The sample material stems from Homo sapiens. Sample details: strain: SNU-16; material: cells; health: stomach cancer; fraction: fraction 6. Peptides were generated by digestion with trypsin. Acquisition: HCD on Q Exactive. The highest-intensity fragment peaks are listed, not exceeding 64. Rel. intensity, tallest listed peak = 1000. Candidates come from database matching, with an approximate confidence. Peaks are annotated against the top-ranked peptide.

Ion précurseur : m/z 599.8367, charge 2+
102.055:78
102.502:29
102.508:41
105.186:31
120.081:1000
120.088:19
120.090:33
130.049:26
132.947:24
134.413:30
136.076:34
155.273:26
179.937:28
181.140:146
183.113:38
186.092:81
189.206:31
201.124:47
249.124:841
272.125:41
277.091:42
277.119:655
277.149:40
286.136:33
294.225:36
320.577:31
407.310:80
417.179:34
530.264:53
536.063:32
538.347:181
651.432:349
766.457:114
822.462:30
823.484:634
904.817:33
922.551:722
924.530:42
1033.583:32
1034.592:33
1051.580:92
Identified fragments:
181.140  y1+ +R[Label:13C(6)]
294.225  y2+ +I
407.310  y3+ +L
538.347  y4+ +M
651.432  y5+ +I
766.457  y6+ +D
823.484  y7+ +G
922.551  y8+ +V
1051.580  y9+ +E
277.119  b2+ +FE
1033.583  y9-H2O+
249.124  a2+
272.125  int VGD
417.179  int GDIM
102.055  imm. E
120.081  imm. F
1034.592  y9-H2O+ iso1
Interpretation: FEVGDIMLIR[Label:13C(6)] (99%)
Chemical formula: C48[13C]6H89N13O15S | Monoisotopic mass: 1197.6523 Da | Matched intensity: 86% | Bond coverage: 9 of 9 | Source protein: Purine nucleoside phosphorylase (PNP, P00491) | Species: Homo sapiens | Measured neutral mass: 1197.659 Da | Residues whose order the peaks leave open: none